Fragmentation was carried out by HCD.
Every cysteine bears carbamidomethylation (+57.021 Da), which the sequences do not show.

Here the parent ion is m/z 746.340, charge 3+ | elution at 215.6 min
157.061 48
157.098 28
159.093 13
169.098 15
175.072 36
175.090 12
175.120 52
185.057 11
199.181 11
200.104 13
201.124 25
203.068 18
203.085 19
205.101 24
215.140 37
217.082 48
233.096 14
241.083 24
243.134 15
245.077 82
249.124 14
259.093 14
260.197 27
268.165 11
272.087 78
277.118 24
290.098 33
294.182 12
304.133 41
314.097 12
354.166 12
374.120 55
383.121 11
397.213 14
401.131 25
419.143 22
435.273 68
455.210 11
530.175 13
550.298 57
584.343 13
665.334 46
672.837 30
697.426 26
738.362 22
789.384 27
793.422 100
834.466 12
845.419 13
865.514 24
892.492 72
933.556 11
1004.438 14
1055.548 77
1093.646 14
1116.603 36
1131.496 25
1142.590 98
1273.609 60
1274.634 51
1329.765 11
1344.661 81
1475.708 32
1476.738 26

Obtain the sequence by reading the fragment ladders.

The precursor has m/z 746.340 and charge 3+, which gives a neutral mass of 2235.998 Da.

y series from the C-terminal end, starting value H2O + H+ (19.018):
y1 175.120: +156.102 = R
y3 435.273: +260.153 = a gap (could be F + L/I, in either order)
y4 550.298: +115.025 = D
y5 665.334: +115.036 = D
y6 793.422: +128.088 = K
y7 892.492: +99.070 = V
y8 1055.548: +163.056 = Y
y9 1142.590: +87.042 = S
y11 1344.661: +202.071 = a gap (could be A + M, or D + S, in either order)
y12 1475.708: +131.047 = M
Step from the final y ion to the whole peptide (MH+): 761.30 = a stretch of undetermined residues

Here is the b series, read from the N-terminus and starting from a proton (1.007):
b2 175.072: +174.065 = tentatively S + S
b3 290.098: +115.026 = D
b4 419.143: +129.045 = E

The complement of y 1475.708 lies 343.16 from b 419.143: a stretch of undetermined residues

Sequence with mass gaps: <gap 174.065>DE<gap 343.16>M<gap 202.071>SYVKDD<gap 260.153>R.

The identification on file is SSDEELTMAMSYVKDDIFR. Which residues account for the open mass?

SS accounts for the 174.065 gap (calc. 174.064).
ELT accounts for the 343.16 gap (calc. 343.174).
AM accounts for the 202.071 gap (calc. 202.078).
IF accounts for the 260.153 gap (calc. 260.152).
Peptide mass: 2236.003 Da (calculated).

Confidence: 0.99
Peaks accounted for: 793.422 is y(6) | 1142.590 is y(9) | 245.077 is internal-DE | 1344.661 is y(11) | 272.087 is b(3)-H2O | 1055.548 is y(8) | 892.492 is y(7) | 435.273 is y(3) | 1273.609 is y(10) | 550.298 is y(4) | 374.120 is internal-DEE | 175.120 is y(1) | 157.061 is b(2)-H2O | 217.082 is internal-DE-CO | 665.334 is y(5) | 304.133 is internal-TMA | 215.140 is internal-LT | 175.072 is b(2) | 290.098 is b(3) | 1475.708 is y(12) | 672.837 is y(11) 2+ | 401.131 is b(4)-H2O | 205.101 is internal-TM-CO | 241.083 is internal-EE-H2O | 419.143 is b(4) | 738.362 is y(12) 2+ | 203.085 is internal-MA | 203.068 is internal-SD | 243.134 is internal-EL | 397.213 is y(6) 2+ | 259.093 is internal-EE | 233.096 is internal-TM | 845.419 is y(14) 2+ | 530.175 is b(5)-H2O | 175.090 is internal-MA-CO | 185.057 is internal-SD-H2O